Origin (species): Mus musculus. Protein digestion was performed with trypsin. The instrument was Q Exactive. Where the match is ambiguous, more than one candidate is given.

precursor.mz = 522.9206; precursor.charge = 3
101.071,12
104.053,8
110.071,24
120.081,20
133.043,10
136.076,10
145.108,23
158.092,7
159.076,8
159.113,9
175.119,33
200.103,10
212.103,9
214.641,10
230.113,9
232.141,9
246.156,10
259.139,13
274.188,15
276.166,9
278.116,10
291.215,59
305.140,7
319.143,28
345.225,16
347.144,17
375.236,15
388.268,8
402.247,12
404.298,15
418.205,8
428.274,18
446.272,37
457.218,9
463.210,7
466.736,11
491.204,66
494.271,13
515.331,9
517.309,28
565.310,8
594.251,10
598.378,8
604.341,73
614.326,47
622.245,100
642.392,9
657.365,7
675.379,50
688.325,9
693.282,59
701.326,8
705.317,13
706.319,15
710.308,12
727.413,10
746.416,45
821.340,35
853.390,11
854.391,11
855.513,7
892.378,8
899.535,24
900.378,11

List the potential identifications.
1. [iTRAQ4plex]-C[Carbamidomethyl]GEMAQAASAAVTR (99%)

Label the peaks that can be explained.
622.245 b4
604.341 y6
491.204 b3
693.282 b5
675.379 y7
746.416 y8
446.272 y4
821.340 b6
175.119 y1
517.309 y5
145.108 whole tag
375.236 y3
259.139 y2-NH3
101.071 Q immonium
200.103 int(AQ)
133.043 C(cam) immonium
594.251 a4
230.113 int(AAS)
212.103 int(AAS-H2O)
276.166 y2
159.076 int(AS)
104.053 M immonium
892.378 b7
657.365 y7-H2O
158.092 y1-NH3
305.140 b1
463.210 a3

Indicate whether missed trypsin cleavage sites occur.
Missed sites: 0.

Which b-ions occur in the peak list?
b1, b3, b4, b5, b6 and b7.